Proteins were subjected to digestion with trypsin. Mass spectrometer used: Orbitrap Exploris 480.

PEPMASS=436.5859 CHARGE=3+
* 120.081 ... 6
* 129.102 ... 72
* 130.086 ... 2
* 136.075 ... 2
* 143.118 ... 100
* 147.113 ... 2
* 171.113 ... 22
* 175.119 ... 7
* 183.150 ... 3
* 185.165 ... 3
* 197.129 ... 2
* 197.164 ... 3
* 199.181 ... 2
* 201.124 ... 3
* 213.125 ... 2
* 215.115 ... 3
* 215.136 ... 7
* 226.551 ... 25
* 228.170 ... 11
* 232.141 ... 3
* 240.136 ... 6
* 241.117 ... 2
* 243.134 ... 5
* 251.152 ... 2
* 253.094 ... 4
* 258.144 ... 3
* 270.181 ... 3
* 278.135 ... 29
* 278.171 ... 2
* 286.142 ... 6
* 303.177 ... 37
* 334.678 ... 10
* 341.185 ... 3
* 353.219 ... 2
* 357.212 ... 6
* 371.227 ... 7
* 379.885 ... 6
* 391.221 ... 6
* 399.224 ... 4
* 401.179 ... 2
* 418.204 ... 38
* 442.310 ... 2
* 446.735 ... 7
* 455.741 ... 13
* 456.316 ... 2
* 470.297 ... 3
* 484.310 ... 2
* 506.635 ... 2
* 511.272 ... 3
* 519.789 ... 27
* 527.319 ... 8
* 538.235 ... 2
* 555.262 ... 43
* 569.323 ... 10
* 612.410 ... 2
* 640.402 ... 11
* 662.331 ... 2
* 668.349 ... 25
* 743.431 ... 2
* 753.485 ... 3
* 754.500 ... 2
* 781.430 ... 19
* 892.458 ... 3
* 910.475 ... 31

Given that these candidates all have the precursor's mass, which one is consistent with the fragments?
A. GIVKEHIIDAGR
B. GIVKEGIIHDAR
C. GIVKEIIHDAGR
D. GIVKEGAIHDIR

C - GIVKEIIHDAGR. Match counts for b and y ions: 13 for A, 10 for B, 19 for C and 10 for D.

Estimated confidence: 99%
Fragment assignments: y1 175.119 | y2 232.141 | y3 303.177 | y4 418.204 | y5 555.262 | y5(2+) 278.135 | y6 668.349 | y6(2+) 334.678 | y7 781.430 | y7(2+) 391.221 | y8 910.475 | y8(2+) 455.741 | y9(2+) 519.789 | y10(2+) 569.323 | y10(3+) 379.885 | b2 171.113 | b3 270.181 | b5 527.319 | b6 640.402 | b7 753.485 | y2-NH3 215.115 | y4-NH3 401.179 | y5-NH3 538.235 | y8-H2O 892.458 | y8-H2O(2+) 446.735 | y9-NH3(2+) 511.272 | a2 143.118 | a6 612.410 | internal VK 228.170 | internal KE-H2O 240.136 | internal EI 243.134 | internal IH 251.152 | internal HD 253.094 | internal KE 258.144 | internal KEI-H2O 353.219 | internal VKE 357.212 | internal KEI 371.227 | internal IVKE 470.297 | internal KEII 484.310